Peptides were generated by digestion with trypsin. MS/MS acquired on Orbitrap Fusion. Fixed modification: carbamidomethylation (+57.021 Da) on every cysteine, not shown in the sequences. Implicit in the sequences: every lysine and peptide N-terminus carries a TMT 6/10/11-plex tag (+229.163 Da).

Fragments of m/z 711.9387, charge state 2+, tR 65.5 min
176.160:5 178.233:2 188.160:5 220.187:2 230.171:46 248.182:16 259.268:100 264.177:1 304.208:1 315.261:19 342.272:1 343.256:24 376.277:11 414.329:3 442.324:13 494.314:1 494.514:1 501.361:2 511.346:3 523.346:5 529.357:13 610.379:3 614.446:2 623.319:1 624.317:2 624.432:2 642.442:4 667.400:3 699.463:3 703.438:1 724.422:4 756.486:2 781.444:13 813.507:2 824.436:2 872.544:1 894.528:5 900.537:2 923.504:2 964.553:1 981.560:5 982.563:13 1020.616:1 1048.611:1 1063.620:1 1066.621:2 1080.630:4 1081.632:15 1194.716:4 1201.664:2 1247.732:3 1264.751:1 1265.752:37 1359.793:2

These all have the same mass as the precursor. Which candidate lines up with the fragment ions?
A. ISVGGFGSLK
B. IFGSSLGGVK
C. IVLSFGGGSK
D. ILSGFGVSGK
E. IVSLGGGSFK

Option E, IVSLGGGSFK.

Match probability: 99%
Identified fragments:
230.171: whole tag
315.261: a1
343.256: b1
376.277: y1
414.329: a2
442.324: b2
501.361: a3
511.346: b3-H2O
523.346: y2
529.357: b3
610.379: y3
614.446: a4
624.432: b4-H2O
642.442: b4
667.400: y4
699.463: b5
724.422: y5
756.486: b6
781.444: y6
813.507: b7
872.544: a8
894.528: y7
900.537: b8
981.560: y8
1080.630: y9